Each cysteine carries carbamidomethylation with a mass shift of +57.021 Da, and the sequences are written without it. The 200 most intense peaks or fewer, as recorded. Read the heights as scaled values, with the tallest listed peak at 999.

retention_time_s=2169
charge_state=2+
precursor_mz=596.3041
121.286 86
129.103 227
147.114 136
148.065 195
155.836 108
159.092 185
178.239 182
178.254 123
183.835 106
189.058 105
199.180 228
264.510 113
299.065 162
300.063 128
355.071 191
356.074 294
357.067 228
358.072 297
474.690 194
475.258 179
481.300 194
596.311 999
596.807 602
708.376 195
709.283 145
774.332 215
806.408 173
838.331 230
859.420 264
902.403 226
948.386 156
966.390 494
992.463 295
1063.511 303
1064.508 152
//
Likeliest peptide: KAGETTEAAWK
Match probability: 0.99
Close rivals: none
Calculated monoisotopic mass: 1190.5932 Da
Explained intensity: 21%
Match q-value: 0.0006
From protein: lysozyme (ilys-5, Q19698)
Residues: 64-74
Order not fixed by the main ion series: G3-E4, T5-A9
Fragment assignments: 147.114 y1, 806.408 y7, 992.463 y9, 1063.511 y10, 859.420 b9, 129.103 y1-H2O, 159.092 Imm-W, 1064.508 y10 isotope

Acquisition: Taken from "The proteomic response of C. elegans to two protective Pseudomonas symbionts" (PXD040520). Organism(s): Caenorhabditis elegans. Experimental condition: material: whole body; genotype: wild type; treatment: Pseudomonas lurida MYb11; time: 12 h post L4 (young adult); medium: peptone-free medium plates. Peptides were produced with trypsin as the protease. The measurements used Orbitrap Fusion Lumos as the mass spectrometer and HCD for fragmentation.